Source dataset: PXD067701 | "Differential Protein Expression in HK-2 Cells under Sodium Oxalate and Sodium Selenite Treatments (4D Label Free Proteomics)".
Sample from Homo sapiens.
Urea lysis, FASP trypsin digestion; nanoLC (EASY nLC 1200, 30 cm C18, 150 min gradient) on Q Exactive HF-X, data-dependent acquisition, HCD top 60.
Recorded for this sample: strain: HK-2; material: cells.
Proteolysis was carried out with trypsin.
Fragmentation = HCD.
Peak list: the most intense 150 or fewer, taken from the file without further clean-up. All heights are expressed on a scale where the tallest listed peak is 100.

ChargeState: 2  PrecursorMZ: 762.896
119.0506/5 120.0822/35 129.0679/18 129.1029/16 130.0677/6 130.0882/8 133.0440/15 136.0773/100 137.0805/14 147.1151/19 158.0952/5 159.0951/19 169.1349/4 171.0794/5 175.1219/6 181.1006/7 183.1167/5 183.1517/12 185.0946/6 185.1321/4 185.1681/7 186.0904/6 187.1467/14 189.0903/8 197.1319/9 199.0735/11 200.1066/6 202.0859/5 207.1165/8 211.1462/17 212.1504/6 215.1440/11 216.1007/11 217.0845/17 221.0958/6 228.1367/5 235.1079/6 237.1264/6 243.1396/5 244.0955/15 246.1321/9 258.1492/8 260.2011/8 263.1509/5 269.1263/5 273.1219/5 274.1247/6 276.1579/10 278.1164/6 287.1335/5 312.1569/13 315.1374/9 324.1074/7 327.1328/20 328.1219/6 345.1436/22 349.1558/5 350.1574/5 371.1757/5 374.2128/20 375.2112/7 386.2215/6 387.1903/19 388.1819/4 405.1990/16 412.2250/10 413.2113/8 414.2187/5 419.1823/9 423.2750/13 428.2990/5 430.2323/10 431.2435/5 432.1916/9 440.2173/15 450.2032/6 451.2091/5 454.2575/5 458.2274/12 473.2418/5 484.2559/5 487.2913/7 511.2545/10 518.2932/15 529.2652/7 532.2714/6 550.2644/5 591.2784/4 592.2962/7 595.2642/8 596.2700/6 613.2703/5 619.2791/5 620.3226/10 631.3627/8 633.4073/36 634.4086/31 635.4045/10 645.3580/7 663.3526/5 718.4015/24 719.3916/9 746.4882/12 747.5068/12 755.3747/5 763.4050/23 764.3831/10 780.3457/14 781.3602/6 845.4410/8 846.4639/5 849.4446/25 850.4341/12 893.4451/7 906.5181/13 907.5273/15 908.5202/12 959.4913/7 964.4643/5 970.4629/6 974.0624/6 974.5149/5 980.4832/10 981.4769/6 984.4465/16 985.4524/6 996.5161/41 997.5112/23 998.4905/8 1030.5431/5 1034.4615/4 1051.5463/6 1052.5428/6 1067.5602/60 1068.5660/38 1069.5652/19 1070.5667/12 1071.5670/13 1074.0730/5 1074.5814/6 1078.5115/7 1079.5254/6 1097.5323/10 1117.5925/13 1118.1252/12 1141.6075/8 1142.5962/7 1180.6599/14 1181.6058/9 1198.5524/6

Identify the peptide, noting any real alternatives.
GADTLAFMSLLEEK (almost certain)

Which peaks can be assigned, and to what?
m/z 120.0822: imm F
m/z 129.0679: b2
m/z 129.1029: y1-H2O
m/z 130.0882: y1-NH3
m/z 147.1151: y1
m/z 216.1007: a3
m/z 244.0955: b3
m/z 258.1492: y2-H2O
m/z 276.1579: y2
m/z 327.1328: b4-H2O
m/z 345.1436: b4
m/z 350.1574: AFM internal
m/z 387.1903: y3-H2O
m/z 388.1819: y3-NH3
m/z 405.1990: y3
m/z 430.2323: a5
m/z 440.2173: b5-H2O
m/z 458.2274: b5
m/z 511.2545: b6-H2O
m/z 518.2932: y4
m/z 529.2652: b6
m/z 631.3627: y5
m/z 718.4015: y6
m/z 849.4446: y7
m/z 996.5161: y8
m/z 997.5112: y8 iso1
m/z 1067.5602: y9
m/z 1068.5660: y9 iso1
m/z 1069.5652: y9 iso2
m/z 1070.5667: y9 iso3

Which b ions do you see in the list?
b2, b3, b4, b5 and b6.

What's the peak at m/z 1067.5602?
m/z 1067.5602 is assigned as y9, that is, the last 9 residues (AFMSLLEEK), charge 1+.

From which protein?
Metaxin-1 (MTX1, Q13505), residues 239 to 252.

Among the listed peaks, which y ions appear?
y1, y2, y3, y4, y5, y6, y7, y8 and y9.